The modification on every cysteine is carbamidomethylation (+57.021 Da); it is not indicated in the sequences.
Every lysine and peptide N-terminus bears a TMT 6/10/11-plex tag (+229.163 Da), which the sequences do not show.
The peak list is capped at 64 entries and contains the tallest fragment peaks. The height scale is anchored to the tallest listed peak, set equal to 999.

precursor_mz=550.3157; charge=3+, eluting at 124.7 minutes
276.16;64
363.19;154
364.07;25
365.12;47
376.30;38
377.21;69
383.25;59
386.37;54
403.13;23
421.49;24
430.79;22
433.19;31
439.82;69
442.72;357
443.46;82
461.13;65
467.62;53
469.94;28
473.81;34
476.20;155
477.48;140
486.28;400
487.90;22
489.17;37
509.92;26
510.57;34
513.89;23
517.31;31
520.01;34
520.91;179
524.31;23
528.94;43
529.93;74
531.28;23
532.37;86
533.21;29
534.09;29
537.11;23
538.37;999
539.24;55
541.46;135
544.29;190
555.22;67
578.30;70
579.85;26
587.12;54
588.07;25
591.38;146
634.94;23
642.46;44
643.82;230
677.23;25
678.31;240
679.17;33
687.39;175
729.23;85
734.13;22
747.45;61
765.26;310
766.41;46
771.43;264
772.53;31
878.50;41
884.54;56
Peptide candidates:
#1 VLISELSSDLSTR | 0.99
Mods: only the fixed ones | Monoisotopic mass: 1647.9246 Da | Precursor error: +0.4 ppm | Share of listed intensity explained: 53% | Cleavages seen: 8 of 12 | Species: Paratrimastix pyriformis | Order not fixed by the main ion series: V1-S4, T12-R13
Assignments:
| m/z | ion |
|---|---|
| 486.28 | b7++ |
| 442.72 | b6++ |
| 765.26 | y7 |
| 771.43 | b5 |
| 678.31 | y6 |
| 643.82 | b10++ |
| 544.29 | p-H2O+++ |
| 520.91 | b8-H2O++ |
| 687.39 | b11++ |
| 476.20 | y4 |
| 363.19 | y3 |
| 591.38 | y5 |
| 477.48 | b7-H2O++ |
| 276.16 | y2 |
| 884.54 | b6 |
| 766.41 | y7 isotope |
| 642.46 | b4 |
| 878.50 | y8 |
| 679.17 | y6 isotope |
| 772.53 | b5 isotope |
| 364.07 | y3 isotope |

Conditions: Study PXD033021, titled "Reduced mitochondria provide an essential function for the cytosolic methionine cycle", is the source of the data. Sample from Paratrimastix pyriformis. Sample details: material: cells; tmt channels: differential centrifugation subcellular fractions (LOPIT). The proteins were cleaved with trypsin. Measured on Orbitrap Fusion (CID). Fragment m/z values are accurate only to about 0.5.